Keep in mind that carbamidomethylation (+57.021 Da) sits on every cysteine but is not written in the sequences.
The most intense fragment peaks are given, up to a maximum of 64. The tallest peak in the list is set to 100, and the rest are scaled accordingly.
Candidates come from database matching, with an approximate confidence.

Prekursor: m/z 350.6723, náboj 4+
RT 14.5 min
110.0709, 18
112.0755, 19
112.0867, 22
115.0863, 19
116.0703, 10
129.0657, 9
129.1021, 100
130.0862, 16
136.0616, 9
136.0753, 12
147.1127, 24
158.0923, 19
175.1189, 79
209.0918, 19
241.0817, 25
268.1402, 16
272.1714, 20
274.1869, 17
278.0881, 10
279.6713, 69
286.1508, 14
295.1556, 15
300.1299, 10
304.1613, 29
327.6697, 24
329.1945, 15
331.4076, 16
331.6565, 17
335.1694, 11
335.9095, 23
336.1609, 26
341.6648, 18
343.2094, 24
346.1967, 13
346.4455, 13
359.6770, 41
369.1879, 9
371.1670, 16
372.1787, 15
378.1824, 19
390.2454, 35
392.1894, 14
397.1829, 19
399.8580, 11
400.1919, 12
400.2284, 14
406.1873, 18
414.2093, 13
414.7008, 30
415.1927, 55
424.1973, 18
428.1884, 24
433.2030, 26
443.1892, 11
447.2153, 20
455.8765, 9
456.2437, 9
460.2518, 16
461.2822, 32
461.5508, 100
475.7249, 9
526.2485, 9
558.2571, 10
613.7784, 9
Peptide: (pyro)-QREREEREER
Estimated probability: 99%
Mods: cyclisation to pyroglutamate on the N-terminus; Formula: C54H90N22O22; Calculated mass: 1398.6600 Da; Mass error: +0.1 ppm; Backbone bonds with an ion: 8 of 9; Taxon: Homo sapiens; Order not fixed by the main ion series: Q1-R2
Labelled peaks:
110.0709, 18 [unknown]
112.0755, 19 [unknown]
112.0867, 22 [immonium R-NH3]
115.0863, 19 [unknown]
116.0703, 10 [unknown]
129.0657, 9 [unknown]
129.1021, 100 [unknown]
130.0862, 16 [unknown]
136.0616, 9 [unknown]
136.0753, 12 [unknown]
147.1127, 24 [unknown]
158.0923, 19 [y1-NH3]
175.1189, 79 [y1]
209.0918, 19 [unknown]
241.0817, 25 [unknown]
268.1402, 16 [b2]
272.1714, 20 [unknown]
274.1869, 17 [unknown]
278.0881, 10 [unknown]
279.6713, 69 [unknown]
286.1508, 14 [y2-H2O]
295.1556, 15 [y4++]
300.1299, 10 [unknown]
304.1613, 29 [y2]
327.6697, 24 [unknown]
329.1945, 15 [unknown]
331.4076, 16 [unknown]
331.6565, 17 [unknown]
335.1694, 11 [y7+++]
335.9095, 23 [unknown]
336.1609, 26 [unknown]
341.6648, 18 [b5++]
343.2094, 24 [unknown]
346.1967, 13 [unknown]
346.4455, 13 [unknown]
359.6770, 41 [y5++]
369.1879, 9 [a3]
371.1670, 16 [unknown]
372.1787, 15 [unknown]
378.1824, 19 [y8+++]
390.2454, 35 [unknown]
392.1894, 14 [unknown]
397.1829, 19 [b3]
399.8580, 11 [unknown]
400.1919, 12 [unknown]
400.2284, 14 [unknown]
406.1873, 18 [b6++]
414.2093, 13 [unknown]
414.7008, 30 [unknown]
415.1927, 55 [y3-H2O]
424.1973, 18 [y6++]
428.1884, 24 [unknown]
433.2030, 26 [y3]
443.1892, 11 [unknown]
447.2153, 20 [unknown]
455.8765, 9 [unknown]
456.2437, 9 [unknown]
460.2518, 16 [unknown]
461.2822, 32 [unknown]
461.5508, 100 [unknown]
475.7249, 9 [b7-NH3++]
526.2485, 9 [unknown]
558.2571, 10 [y8-NH3++]
613.7784, 9 [unknown]

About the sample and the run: The sample was obtained from Homo sapiens. Recorded for this sample: clinical group: histologically normal; time: adult; material: frontal cortex; extract: basic reversed-phase peptide fractionation; method: basic reversed-phase fractionation, LTQ Orbitrap Elite; fraction: 01. Peptides were generated by digestion with trypsin. The fragmentation method was HCD.